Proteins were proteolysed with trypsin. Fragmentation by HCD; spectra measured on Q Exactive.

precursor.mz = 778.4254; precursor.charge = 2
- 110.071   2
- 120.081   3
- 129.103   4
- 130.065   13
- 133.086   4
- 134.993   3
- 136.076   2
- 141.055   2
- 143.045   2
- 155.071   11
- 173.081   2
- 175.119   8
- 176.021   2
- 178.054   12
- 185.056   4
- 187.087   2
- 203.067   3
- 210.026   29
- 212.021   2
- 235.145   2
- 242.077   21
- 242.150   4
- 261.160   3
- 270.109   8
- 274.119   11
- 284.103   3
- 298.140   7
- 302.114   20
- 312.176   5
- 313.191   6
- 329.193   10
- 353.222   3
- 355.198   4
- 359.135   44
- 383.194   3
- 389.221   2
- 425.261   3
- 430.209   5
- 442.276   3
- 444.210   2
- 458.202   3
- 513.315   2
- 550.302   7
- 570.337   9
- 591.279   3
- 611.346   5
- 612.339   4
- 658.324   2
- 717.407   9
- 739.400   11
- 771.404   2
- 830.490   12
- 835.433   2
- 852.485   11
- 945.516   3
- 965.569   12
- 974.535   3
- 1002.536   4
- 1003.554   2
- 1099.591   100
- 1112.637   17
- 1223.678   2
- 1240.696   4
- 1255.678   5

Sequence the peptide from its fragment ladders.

The precursor at m/z 778.4254, charge 2+, has a neutral mass of 1554.836 Da.

y ladder as read from the C-terminus, with water plus a proton (19.018) as the base:
y1 175.119: +156.101 = R
y2 312.176: +137.057 = H
y3 425.261: +113.085 = L/I
y4 611.346: +186.085 = W
y5 739.400: +128.054 = Q
y6 852.485: +113.085 = L/I
y7 965.569: +113.084 = L/I
y8 1112.637: +147.068 = F
y9 1240.696: +128.059 = Q
Interval from the last y ion to the full peptide (MH+): 315.15 = an unassigned stretch

b series (read from the N-terminus; start 1.007, a proton):
b2 203.067: +202.060 = maybe A + M, or D + S; order not shown
b4 444.210: +241.143 = maybe L/I + Q; order not shown
b5 591.279: +147.069 = F

Across the two ladders, b 203.067 to the complement of y 1240.696: 113.09 = L/I

Putting the steps together: (202.060 Da)LQFLLQWLHR. This is not a full sequence. L stands for leucine or isoleucine, which have the same mass.

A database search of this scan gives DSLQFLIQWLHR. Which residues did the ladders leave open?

202.060 Da is DS, whose residues add up to 202.059.
Calculated mass 1554.831 Da; observed 1554.836 Da.

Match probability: 99%
Assignments: 110.071 = imm. H | 120.081 = imm. F | 175.119 = y1 | 185.056 = b2-18 | 203.067 = b2 | 298.140 = b3-18 | 312.176 = y2 | 389.221 = int LQF | 425.261 = y3 | 444.210 = b4 | 591.279 = b5 | 611.346 = y4 | 612.339 = y9-17^2+ | 739.400 = y5 | 852.485 = y6 | 965.569 = y7 | 1112.637 = y8 | 1223.678 = y9-17 | 1240.696 = y9
Probably co-isolated: DWGVPGDLFGALPGR (2+), giving 302.114 = b2 | 329.193 = y3 | 359.135 = b3 | 442.276 = y4 | 458.202 = b4 | 513.315 = y5 | 570.337 = y6 | 717.407 = y7 | 830.490 = y8 | 945.516 = y9 | 1002.536 = y10 | 1099.591 = y11 | 1255.678 = y13